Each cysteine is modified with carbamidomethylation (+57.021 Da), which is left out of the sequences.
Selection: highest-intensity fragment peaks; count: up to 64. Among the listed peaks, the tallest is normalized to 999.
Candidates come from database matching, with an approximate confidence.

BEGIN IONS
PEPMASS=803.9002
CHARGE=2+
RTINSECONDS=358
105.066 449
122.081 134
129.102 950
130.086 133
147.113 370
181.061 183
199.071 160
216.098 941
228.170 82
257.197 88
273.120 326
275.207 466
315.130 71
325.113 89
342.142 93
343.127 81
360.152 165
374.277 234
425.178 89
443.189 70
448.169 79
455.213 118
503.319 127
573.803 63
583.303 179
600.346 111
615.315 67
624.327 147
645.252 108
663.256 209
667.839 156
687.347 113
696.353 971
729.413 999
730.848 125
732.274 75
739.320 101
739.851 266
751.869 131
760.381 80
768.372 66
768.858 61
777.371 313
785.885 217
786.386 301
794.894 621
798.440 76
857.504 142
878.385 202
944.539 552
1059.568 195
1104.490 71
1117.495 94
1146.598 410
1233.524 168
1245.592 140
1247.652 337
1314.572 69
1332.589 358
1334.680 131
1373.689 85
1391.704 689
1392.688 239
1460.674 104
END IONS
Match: SQGSTSDSKPEEVKK
Est. probability: 0.99
Mods: none; Precursor error: +0.8 ppm; Explained intensity: 78%; Backbone bonds with an ion: 13 of 14; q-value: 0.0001; Measured neutral mass: 1605.786 Da; Order taken from the database: P10-E11
Peak assignments: y1-H2O (129.102), y1-NH3 (130.086), y1 (147.113), b2-NH3 (199.071), b2 (216.098), internal VK (228.170), y2-H2O (257.197), b3 (273.120), y2 (275.207), b4-H2O (342.142), b4-NH3 (343.127), b4 (360.152), y3 (374.277), b5-H2O (443.189), internal PEEV (455.213), y4 (503.319), y10++ (573.803), y11++ (624.327), b7-H2O (645.252), b7 (663.256), y12++ (667.839), y13-H2O++ (687.347), y13++ (696.353), y6 (729.413), b14++ (730.848), b8-H2O (732.274), y14-NH3++ (751.869), y14++ (760.381), precursor-H2O++ (794.894), y7 (857.504), b9 (878.385), y8 (944.539), y9 (1059.568), b11 (1104.490), y10 (1146.598), b12 (1233.524), y11 (1247.652), b13-H2O (1314.572), b13 (1332.589), y12 (1334.680), y13-H2O (1373.689), y13 (1391.704), b14 (1460.674)

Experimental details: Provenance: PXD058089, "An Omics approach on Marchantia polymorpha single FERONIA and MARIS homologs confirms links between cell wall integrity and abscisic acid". The sample is from Marchantia polymorpha. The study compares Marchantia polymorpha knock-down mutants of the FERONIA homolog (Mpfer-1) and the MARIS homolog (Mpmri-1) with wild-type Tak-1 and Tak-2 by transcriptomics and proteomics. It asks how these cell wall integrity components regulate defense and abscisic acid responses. Sample details: run type: fraction series; material: thallus with rhizoids; pooled conditions: Tak-1, Tak-2, Mpfer-1, Mpmri-1; extract: strong cation exchange fractionation; fraction: SCX fraction 6. The digest was prepared with trypsin. Run on Q Exactive Plus, fragmented with HCD.